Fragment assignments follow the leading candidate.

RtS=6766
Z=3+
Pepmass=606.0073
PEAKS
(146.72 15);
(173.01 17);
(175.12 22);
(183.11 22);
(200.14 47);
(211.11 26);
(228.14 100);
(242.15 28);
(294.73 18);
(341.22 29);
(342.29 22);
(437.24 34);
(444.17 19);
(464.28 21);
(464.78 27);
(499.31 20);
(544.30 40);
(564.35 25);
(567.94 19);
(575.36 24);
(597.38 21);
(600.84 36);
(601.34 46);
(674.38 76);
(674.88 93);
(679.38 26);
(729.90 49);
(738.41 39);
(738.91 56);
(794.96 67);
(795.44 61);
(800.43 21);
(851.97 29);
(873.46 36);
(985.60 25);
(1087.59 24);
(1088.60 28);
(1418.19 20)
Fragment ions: 228.14 b2; 674.88 y10(2+) isotope; 674.38 y10(2+); 738.91 y11(2+) isotope; 200.14 a2; 601.34 y9(2+) isotope; 544.30 y8(2+); 738.41 y11(2+); 873.46 y6; 600.84 y9(2+); 437.24 y6(2+); 341.22 b3; 851.97 y13(2+); 242.15 LQ internal; 211.11 b2-17; 679.38 y5; 564.35 y4; 1087.59 y8; 175.12 y1
Peptide call: LNLQFLTLH(+57.02)DYLLR (confidence 90%)
PTMs: carbamidomethylation on H9
Molecular formula: C85H134N22O22
Calculated monoisotopic mass: 1815.0043 Da
Share of listed intensity explained: 61%
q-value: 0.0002

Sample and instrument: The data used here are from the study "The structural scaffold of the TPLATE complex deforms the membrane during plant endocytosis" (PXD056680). The sample was prepared from Arabidopsis thaliana. Purified TPLATE complex crosslinked with DSSO in solution, reduced, alkylated, Trypsin/LysC digested; nanoLC on 50 cm μPAC C18 column, Orbitrap Fusion Lumos data-dependent acquisition with stepped HCD. The proteins underwent trypsin digestion.